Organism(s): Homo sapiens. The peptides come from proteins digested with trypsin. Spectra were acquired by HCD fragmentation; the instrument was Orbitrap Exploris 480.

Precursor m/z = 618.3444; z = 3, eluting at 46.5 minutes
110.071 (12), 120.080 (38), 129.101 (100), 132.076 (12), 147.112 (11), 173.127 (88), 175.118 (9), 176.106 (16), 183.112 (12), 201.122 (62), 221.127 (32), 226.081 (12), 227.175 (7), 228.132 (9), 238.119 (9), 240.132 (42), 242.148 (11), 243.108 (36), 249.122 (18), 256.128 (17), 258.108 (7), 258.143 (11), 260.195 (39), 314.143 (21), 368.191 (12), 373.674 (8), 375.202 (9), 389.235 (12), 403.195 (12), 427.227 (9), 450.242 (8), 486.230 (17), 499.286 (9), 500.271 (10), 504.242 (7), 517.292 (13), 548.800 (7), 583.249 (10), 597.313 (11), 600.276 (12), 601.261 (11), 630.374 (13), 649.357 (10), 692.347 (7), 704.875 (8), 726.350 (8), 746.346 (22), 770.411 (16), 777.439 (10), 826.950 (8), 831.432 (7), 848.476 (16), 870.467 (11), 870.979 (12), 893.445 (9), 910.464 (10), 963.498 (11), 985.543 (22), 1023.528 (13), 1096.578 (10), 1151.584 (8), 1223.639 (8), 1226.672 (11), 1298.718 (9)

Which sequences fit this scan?
ISINQALQHAFIQEKI [0.99]

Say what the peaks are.
imm. H at 110.071 | imm. F at 120.080 | a(2) at 173.127 | b(2)-H2O at 183.112 | b(2) at 201.122 | int IN at 228.132 | int EK-H2O at 240.132 | int LQ at 242.148 | int NQ at 243.108 | int QE at 258.108 | int EK at 258.143 | y(2) at 260.195 | int NQA at 314.143 | y(3) at 389.235 | int INQA at 427.227 | int ALQH at 450.242 | y(4)-H2O at 499.286 | y(4)-NH3 at 500.271 | y(4) at 517.292 | y(5) at 630.374 | y(11)++ at 649.357 | y(12)-NH3++ at 704.875 | y(13)++ at 770.411 | y(6) at 777.439 | y(14)++ at 826.950 | y(7) at 848.476 | y(15)++ at 870.467 | y(8) at 985.543 | y(9)-NH3 at 1096.578 | b(11) at 1223.639 | y(10) at 1226.672

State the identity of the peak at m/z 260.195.
The peak at m/z 260.195 is the ion y(2), which here means the last 2 residues (KI), charge 1+.

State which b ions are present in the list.
b2 and b11.